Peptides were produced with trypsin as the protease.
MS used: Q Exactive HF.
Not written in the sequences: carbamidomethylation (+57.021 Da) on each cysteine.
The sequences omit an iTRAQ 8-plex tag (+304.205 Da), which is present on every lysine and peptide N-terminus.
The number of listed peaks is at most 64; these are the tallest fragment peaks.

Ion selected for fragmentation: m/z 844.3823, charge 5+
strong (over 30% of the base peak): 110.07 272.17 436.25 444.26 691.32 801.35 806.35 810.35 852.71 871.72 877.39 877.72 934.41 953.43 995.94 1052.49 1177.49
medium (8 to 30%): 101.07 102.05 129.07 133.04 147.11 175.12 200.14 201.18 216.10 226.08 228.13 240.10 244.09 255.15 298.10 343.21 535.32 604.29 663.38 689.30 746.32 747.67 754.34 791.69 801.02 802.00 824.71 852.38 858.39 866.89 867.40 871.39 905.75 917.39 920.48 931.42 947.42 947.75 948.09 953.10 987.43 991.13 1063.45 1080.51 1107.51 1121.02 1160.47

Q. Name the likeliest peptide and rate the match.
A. MVQEQCCHNQLEELHCATGINLANEQDSCTAPR
Conf.: 99%
Other candidates: none close

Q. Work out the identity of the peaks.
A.
175.12 → y_1
272.17 → y_2
343.21 → y_3
444.26 → y_4
604.29 → y_5
691.32 → y_6
806.35 → y_7
934.41 → y_8
1063.45 → y_9
1177.49 → y_10
436.25 → b_1
535.32 → b_2
663.38 → b_3
920.48 → b_5
1080.51 → b_6
689.30 → b_8^2+
746.32 → b_9^2+
810.35 → b_10^2+
866.89 → b_11^2+
931.42 → b_12^2+
995.94 → b_13^2+
1052.49 → b_14^2+
1121.02 → b_15^2+
747.67 → b_15^3+
801.02 → b_16^3+
824.71 → b_17^3+
858.39 → b_18^3+
877.39 → b_19^3+
953.10 → b_21^3+
255.15 → y_2-NH3
917.39 → y_8-NH3
1160.47 → y_10-NH3
801.35 → b_10-H2O^2+
987.43 → b_13-NH3^2+
200.14 → internal VQ-CO
216.10 → internal NE-CO
226.08 → internal NE-H2O
228.13 → internal VQ
244.09 → internal NE
298.10 → internal CH
101.07 → imm(Q)
102.05 → imm(E)
110.07 → imm(H)
133.04 → imm(C(cam))
867.40 → b_11^2+ iso1
877.72 → b_19^3+ iso1
953.43 → b_21^3+ iso1

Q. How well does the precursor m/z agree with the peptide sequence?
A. theoretical_mz=844.3825; error=-0.2 ppm.

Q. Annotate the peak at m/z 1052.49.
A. The m/z 1052.49 peak is b_14^2+, meaning the first 14 residues (MVQEQCCHNQLEEL), charge 2+.

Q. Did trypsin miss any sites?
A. Missed cleavages: none.

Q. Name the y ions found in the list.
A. y1, y2, y3, y4, y5, y6, y7, y8, y9 and y10.